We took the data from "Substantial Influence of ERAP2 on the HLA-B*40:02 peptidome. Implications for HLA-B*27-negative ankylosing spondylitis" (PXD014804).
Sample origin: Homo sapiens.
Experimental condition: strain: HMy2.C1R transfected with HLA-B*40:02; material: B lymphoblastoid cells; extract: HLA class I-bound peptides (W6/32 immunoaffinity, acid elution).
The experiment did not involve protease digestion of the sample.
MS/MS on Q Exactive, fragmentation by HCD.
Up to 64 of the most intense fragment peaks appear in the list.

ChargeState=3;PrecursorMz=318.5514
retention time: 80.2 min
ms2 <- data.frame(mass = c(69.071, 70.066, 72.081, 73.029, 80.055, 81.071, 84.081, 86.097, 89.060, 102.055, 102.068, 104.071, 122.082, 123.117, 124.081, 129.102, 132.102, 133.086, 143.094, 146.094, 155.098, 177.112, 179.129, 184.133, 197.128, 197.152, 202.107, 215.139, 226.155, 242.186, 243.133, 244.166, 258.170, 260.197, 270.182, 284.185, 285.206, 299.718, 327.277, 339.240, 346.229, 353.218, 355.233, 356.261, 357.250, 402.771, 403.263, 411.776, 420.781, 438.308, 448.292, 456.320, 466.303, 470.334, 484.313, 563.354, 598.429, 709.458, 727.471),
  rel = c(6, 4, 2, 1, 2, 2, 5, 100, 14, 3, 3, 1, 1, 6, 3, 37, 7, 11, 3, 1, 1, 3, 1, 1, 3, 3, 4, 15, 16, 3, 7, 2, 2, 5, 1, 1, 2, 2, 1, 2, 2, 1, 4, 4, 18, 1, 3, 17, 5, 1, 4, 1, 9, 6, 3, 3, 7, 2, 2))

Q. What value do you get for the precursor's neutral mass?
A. (m/z − 1.00728) × 3 = 952.632 Da.

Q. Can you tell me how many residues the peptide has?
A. A total of 8 residues.

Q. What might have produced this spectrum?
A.
1. IEIKLPKL, probability 0.99

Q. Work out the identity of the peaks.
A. {"70.066": "P immonium", "84.081": "K-NH3 immonium", "86.097": "L/I immonium", "102.055": "E immonium", "132.102": "y(1)", "179.129": "y(3)++", "215.139": "a(2)", "226.155": "internal-PK", "242.186": "y(2)-H2O", "243.133": "b(2)", "260.197": "y(2)", "299.718": "y(5)++", "339.240": "y(3)-H2O", "356.261": "y(6)++", "357.250": "y(3)", "402.771": "b(7)-H2O++", "403.263": "b(7)-NH3++", "411.776": "b(7)++", "420.781": "y(7)++", "456.320": "a(4)", "466.303": "b(4)-H2O", "470.334": "y(4)", "484.313": "b(4)", "598.429": "y(5)"}

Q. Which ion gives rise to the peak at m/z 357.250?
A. The annotation at m/z 357.250 is y(3), which stands for the last 3 residues (PKL), charge 1+.

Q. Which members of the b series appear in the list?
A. b2, b4 and b7.